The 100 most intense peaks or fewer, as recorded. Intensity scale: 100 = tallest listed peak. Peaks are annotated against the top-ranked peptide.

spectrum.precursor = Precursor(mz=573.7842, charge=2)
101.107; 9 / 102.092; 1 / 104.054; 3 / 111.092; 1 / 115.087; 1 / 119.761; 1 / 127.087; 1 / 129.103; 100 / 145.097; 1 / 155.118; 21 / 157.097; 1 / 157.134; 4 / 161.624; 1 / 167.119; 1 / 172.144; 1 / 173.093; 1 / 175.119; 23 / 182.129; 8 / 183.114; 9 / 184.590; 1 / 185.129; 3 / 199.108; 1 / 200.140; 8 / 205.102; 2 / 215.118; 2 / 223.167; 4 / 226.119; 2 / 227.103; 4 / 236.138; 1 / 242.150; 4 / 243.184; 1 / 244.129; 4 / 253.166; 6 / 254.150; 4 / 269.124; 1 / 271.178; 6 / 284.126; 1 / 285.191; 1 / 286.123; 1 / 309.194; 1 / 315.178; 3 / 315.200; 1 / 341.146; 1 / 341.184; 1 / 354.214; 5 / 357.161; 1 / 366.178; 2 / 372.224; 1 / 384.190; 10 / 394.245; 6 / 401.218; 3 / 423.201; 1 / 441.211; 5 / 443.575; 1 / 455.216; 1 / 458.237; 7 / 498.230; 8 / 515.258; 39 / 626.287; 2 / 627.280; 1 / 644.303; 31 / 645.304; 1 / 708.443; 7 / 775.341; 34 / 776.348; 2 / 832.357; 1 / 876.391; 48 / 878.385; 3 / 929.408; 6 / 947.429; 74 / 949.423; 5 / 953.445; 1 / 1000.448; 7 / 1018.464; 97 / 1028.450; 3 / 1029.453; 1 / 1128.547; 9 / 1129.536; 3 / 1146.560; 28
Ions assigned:
| m/z | ion |
|---|---|
| 175.119 | y1 +R |
| 401.218 | y3 +PE |
| 458.237 | y4 +G |
| 515.258 | y5 +G |
| 644.303 | y6 +E |
| 775.341 | y7 +M |
| 876.391 | y8 +T |
| 947.429 | y9 +A |
| 1018.464 | y10 +A |
| 200.140 | b2 +KA |
| 271.178 | b3 +A |
| 372.224 | b4 +T |
| 384.190 | y3-NH3 |
| 441.211 | y4-NH3 |
| 498.230 | y5-NH3 |
| 626.287 | y6-H2O |
| 627.280 | y6-NH3 |
| 929.408 | y9-H2O |
| 1000.448 | y10-H2O |
| 182.129 | b2-H2O |
| 183.114 | b2-NH3 |
| 253.166 | b3-H2O |
| 254.150 | b3-NH3 |
| 354.214 | b4-H2O |
| 101.107 | a1 |
| 172.144 | a2 |
| 243.184 | a3 |
| 1146.560 | prec |
| 145.097 | int AT-CO |
| 173.093 | int AT |
| 199.108 | int PE-CO |
| 226.119 | int AAT-H2O |
| 227.103 | int PE |
| 244.129 | int AAT |
| 284.126 | int GPE |
| 341.146 | int EGGP |
| 104.054 | immonium M |
| 645.304 | y6+i |
| 776.348 | y7+i |
Ranking:
  KAATMEGGPER [near certain]
PTMs: none | Elemental formula: C46H79N15O17S | Calculated mass: 1145.5499 Da | Mass error: +3.4 ppm | Cleavages seen: 9 of 10 | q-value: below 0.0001

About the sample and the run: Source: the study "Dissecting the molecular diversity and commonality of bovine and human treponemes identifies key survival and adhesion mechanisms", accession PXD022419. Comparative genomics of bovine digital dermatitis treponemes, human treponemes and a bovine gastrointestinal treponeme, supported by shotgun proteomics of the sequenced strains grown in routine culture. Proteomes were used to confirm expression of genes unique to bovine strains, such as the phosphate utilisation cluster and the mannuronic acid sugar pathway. Recorded for this sample: material: cell pellet. Cleaved with trypsin. Instrument for these spectra: Q Exactive.